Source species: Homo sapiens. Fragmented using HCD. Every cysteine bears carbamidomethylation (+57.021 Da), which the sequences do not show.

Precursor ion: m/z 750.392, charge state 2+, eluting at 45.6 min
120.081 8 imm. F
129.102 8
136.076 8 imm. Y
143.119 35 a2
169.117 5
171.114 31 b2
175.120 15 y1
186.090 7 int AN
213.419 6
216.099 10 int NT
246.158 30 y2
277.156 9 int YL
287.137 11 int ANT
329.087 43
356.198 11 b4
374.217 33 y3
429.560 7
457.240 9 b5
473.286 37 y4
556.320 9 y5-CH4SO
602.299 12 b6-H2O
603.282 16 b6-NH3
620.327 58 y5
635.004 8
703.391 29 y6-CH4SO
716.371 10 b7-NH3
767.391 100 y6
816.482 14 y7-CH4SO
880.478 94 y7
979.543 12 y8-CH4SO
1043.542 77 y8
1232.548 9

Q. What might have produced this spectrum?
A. GIANTYLFM[Oxidation]VQAR, probability 99%

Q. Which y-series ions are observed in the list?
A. y1, y2, y3, y4, y5, y6, y7 and y8.

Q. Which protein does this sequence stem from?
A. Beta-1,4-galactosyltransferase 6 (B4GALT6, Q9UBX8), residues 37 to 49.

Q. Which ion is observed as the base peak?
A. The ion observed at m/z 767.391 is y6. It represents the last 6 residues (FMVQAR), charge 1+.

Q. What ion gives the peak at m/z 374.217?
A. For m/z 374.217, the assignment is y3: the last 3 residues (QAR), charge 1+.